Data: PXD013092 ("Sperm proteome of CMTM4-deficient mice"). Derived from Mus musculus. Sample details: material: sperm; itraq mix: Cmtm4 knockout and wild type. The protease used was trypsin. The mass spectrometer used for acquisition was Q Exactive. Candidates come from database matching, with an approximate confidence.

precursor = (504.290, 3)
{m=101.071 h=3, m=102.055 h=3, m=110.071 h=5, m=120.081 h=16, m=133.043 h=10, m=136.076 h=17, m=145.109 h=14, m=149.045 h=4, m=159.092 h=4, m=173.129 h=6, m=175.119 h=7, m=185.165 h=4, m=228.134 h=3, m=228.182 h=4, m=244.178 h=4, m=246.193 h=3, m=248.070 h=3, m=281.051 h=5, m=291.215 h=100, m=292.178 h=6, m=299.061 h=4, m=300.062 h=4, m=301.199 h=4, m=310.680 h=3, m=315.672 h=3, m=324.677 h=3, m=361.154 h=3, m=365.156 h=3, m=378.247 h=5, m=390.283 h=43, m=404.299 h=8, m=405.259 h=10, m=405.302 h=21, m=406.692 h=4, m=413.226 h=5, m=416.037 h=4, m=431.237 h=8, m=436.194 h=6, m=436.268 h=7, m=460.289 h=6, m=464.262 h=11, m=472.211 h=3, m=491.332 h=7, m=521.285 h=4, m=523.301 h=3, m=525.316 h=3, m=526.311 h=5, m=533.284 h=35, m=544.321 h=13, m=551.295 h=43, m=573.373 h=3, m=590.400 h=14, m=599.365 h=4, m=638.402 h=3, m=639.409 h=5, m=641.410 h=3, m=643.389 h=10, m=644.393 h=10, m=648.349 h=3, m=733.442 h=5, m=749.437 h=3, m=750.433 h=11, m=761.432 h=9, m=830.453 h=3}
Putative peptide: (+144.10)-VGYSPLC(+57.02)SLVK(+144.10), 0.99
PTMs: an iTRAQ 4-plex tag on the N-terminus, carbamidomethylation on C7 and an iTRAQ 4-plex tag on K11
Explained intensity: 58%
Bonds covered: 9 of 10
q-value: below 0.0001
Source protein: Stabilizer of axonemal microtubules 5 (Saxo5, G3XA23)
Organism: Mus musculus
Precursor neutral mass: 1509.848 Da
Residues whose order the peaks leave open: S8-L9
Fragment matches:
{m=101.071 h=3 "n/a", m=102.055 h=3 "n/a", m=110.071 h=5 "n/a", m=120.081 h=16 "n/a", m=133.043 h=10 "imm C(cam)", m=136.076 h=17 "imm Y", m=145.109 h=14 "tag ion", m=149.045 h=4 "n/a", m=159.092 h=4 "n/a", m=173.129 h=6 "n/a", m=175.119 h=7 "n/a", m=185.165 h=4 "n/a", m=228.134 h=3 "n/a", m=228.182 h=4 "n/a", m=244.178 h=4 "b1", m=246.193 h=3 "n/a", m=248.070 h=3 "int(C(+57.02)S)", m=281.051 h=5 "n/a", m=291.215 h=100 "y1", m=292.178 h=6 "n/a", m=299.061 h=4 "n/a", m=300.062 h=4 "n/a", m=301.199 h=4 "b2", m=310.680 h=3 "n/a", m=315.672 h=3 "n/a", m=324.677 h=3 "n/a", m=361.154 h=3 "int(LC(+57.02)S)", m=365.156 h=3 "n/a", m=378.247 h=5 "n/a", m=390.283 h=43 "y2", m=404.299 h=8 "n/a", m=405.259 h=10 "n/a", m=405.302 h=21 "n/a", m=406.692 h=4 "n/a", m=413.226 h=5 "n/a", m=416.037 h=4 "n/a", m=431.237 h=8 "n/a", m=436.194 h=6 "n/a", m=436.268 h=7 "a3", m=460.289 h=6 "n/a", m=464.262 h=11 "b3", m=472.211 h=3 "n/a", m=491.332 h=7 "n/a", m=521.285 h=4 "n/a", m=523.301 h=3 "a4", m=525.316 h=3 "n/a", m=526.311 h=5 "n/a", m=533.284 h=35 "b4-H2O", m=544.321 h=13 "n/a", m=551.295 h=43 "b4", m=573.373 h=3 "y4-NH3", m=590.400 h=14 "y4", m=599.365 h=4 "n/a", m=638.402 h=3 "n/a", m=639.409 h=5 "n/a", m=641.410 h=3 "n/a", m=643.389 h=10 "n/a", m=644.393 h=10 "n/a", m=648.349 h=3 "b5", m=733.442 h=5 "a6", m=749.437 h=3 "n/a", m=750.433 h=11 "y5", m=761.432 h=9 "b6", m=830.453 h=3 "n/a"}